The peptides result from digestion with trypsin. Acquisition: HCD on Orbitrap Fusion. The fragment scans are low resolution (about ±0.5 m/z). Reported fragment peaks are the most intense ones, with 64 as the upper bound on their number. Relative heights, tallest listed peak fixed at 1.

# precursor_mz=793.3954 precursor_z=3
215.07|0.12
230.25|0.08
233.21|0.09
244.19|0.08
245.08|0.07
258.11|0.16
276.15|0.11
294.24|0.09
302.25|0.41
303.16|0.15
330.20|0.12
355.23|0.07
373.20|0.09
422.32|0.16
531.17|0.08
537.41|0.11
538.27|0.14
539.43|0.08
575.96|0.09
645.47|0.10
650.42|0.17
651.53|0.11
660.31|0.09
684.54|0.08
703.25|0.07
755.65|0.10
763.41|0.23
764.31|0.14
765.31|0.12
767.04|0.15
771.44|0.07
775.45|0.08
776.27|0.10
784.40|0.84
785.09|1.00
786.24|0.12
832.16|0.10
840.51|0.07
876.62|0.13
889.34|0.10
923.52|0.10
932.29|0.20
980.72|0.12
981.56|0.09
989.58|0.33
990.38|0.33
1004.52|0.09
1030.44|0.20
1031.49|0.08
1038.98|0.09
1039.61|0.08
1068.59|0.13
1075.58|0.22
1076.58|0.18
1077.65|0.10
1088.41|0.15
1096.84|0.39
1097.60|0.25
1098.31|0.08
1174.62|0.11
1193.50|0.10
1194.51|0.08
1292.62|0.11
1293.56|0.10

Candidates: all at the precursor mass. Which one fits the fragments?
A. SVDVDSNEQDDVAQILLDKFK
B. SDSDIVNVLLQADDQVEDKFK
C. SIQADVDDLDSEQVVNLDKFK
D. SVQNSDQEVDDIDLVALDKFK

(A)
b and y ions matched to peaks: 18 for A, 6 for B, 7 for C and 6 for D.

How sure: very strong, 99%
Peak annotations: 302.25 -> b3, 1096.84 -> y19^2+, 989.58 -> y17^2+, 763.41 -> y6, 1075.58 -> y9, 932.29 -> y16^2+, 1076.58 -> y9 13C, 650.42 -> y5, 422.32 -> y3, 767.04 -> y13^2+, 764.31 -> y6 13C, 876.62 -> y7, 1174.62 -> y10, 537.41 -> y4, 276.15 -> y2-18, 645.47 -> y11^2+, 660.31 -> y17^3+, 1038.98 -> y18^2+, 1004.52 -> y8, 294.24 -> y2, 703.25 -> y12^2+